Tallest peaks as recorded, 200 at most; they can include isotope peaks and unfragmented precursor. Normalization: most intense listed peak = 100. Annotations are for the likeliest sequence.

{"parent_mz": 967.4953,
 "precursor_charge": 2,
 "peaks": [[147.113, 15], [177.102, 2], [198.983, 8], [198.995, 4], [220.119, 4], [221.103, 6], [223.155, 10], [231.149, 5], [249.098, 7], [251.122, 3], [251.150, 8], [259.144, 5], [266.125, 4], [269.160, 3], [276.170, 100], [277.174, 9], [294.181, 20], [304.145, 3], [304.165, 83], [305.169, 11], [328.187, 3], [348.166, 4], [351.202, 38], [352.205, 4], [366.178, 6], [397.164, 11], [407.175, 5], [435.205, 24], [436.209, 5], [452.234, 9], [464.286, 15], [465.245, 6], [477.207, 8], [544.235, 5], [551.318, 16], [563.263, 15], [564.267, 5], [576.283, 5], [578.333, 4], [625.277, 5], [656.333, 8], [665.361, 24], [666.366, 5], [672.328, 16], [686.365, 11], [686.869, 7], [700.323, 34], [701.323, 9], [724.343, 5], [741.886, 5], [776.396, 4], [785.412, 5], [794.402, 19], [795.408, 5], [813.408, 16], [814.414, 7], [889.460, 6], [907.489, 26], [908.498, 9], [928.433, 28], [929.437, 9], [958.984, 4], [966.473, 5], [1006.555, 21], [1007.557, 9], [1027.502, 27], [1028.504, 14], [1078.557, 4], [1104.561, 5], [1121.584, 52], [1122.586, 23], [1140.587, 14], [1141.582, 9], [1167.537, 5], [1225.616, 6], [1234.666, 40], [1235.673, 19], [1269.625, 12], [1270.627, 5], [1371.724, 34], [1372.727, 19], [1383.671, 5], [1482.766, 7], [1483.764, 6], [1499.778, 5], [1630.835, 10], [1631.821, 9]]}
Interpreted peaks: 147.113 y1+ +K | 294.181 y2+ +F | 351.202 y3+ +G | 464.286 y4+ +L | 551.318 y5+ +S | 665.361 y6+ +N | 794.402 y7+ +E | 907.489 y8+ +L | 1006.555 y9+ +V | 1121.584 y10+ +D | 1234.666 y11+ +I | 1371.724 y12+ +H | 686.365 y12++ | 1499.778 y13+ +Q | 1630.835 y14+ +M | 304.165 b2+ +(cam)-VF | 435.205 b3+ +M | 563.263 b4+ +Q | 700.323 b5+ +H | 813.408 b6+ +I | 928.433 b7+ +D | 1027.502 b8+ +V | 1140.587 b9+ +L | 1269.625 b10+ +E | 1383.671 b11+ +N | 776.396 y7-H2O+ | 1104.561 y10-NH3+ | 1482.766 y13-NH3+ | 741.886 y13-NH3++ | 276.170 a2+ | 672.328 a5+ | 785.412 a6+ | 958.984 precursor-NH3++ | 223.155 int. HI-CO | 251.150 int. HI | 266.125 int. QH | 328.187 int. IDV | 366.178 int. HID | 397.164 int. MQH | 407.175 int. FMQ | 465.245 int. HIDV | 544.235 int. FMQH | 277.174 a2+ isotope | 305.169 b2+ isotope | 352.205 y3+ isotope | 436.209 b3+ isotope | 564.267 b4+ isotope | 666.366 y6+ isotope | 686.869 y12++ isotope | 701.323 b5+ isotope | 795.408 y7+ isotope | 814.414 b6+ isotope | 908.498 y8+ isotope | 929.437 b7+ isotope | 1007.557 y9+ isotope | 1028.504 b8+ isotope | 1122.586 y10+ isotope | 1141.582 b9+ isotope | 1235.673 y11+ isotope | 1270.627 b10+ isotope | 1372.727 y12+ isotope | 1483.764 y13-NH3+ isotope
Putative peptide: (cam)-VFMQHIDVLENSLGFK, probability 75%
Observed mass: 1932.976 Da

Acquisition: Derived from Rattus norvegicus. Conditions of this sample: method: nanoLC-MS/MS, data-dependent acquisition, label-free. Protein digestion was performed with trypsin.